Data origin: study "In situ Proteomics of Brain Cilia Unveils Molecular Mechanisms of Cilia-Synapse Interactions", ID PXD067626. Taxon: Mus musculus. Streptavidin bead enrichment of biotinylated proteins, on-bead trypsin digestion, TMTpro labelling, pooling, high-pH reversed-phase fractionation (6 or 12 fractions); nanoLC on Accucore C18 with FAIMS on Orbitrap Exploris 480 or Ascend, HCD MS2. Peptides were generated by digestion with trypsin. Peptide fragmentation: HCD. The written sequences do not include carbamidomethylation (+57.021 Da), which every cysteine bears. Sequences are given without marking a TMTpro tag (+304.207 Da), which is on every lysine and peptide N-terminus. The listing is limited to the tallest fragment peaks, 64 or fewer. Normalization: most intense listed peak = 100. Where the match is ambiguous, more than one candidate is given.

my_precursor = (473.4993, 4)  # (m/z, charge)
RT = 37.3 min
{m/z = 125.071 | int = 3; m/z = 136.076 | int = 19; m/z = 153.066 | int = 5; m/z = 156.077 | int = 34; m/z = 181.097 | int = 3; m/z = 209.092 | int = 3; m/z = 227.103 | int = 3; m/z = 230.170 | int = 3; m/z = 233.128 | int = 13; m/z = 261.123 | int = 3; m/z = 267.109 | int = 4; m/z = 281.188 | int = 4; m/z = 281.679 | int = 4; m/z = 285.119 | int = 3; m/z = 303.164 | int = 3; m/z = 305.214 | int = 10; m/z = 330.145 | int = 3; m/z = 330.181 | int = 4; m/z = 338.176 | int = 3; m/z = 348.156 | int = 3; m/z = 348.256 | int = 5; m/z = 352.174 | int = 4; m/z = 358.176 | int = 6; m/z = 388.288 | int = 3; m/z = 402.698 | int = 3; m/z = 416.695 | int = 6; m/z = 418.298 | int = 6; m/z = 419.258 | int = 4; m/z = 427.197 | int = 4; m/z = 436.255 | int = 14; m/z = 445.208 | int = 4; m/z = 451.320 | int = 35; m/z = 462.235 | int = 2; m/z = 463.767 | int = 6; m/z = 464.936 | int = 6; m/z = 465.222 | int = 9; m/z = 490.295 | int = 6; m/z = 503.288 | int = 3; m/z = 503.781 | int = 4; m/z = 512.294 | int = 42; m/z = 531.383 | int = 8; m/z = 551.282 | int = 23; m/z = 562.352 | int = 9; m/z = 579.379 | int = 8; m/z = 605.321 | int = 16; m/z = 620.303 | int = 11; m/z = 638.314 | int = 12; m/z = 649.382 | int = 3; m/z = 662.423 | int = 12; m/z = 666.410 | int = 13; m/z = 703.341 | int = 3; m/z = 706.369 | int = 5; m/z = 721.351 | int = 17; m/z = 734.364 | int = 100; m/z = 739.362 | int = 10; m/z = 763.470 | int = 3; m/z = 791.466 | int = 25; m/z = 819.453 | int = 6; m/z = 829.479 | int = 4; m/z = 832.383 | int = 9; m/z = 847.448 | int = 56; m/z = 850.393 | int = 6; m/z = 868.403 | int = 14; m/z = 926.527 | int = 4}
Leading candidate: MDSTEPPYSQK, firm
Mods: only the fixed ones | Monoisotopic mass: 1889.9690 Da | Mass error: -0.5 ppm | Matched intensity: 42% | Backbone bonds with an ion: 10 of 10 | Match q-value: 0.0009 | Protein: Elongation factor 1-alpha 1 (Eef1a1, P10126) | Protein's organism: Mus musculus | Measured neutral mass: 1889.968 Da | Order taken from the database: none
Peak labels: 512.294 y6(2+); 451.320 y1; 551.282 b2; 136.076 immonium Y; 721.351 b4-18; 868.403 b5; 436.255 b1; 666.410 y3; 638.314 b3; 620.303 b3-18; 305.214 intact tag; 739.362 b4; 562.352 y2-17; 579.379 y2; 463.767 y5(2+); 850.393 b5-18; 358.176 internal-PPY; 281.679 y2-17(2+); 926.527 y5; 503.781 y6-17(2+); 829.479 y4; 445.208 internal-PPYS; 348.156 internal-PYS; 503.288 y6-18(2+); 330.145 internal-PYS-18; 649.382 y3-17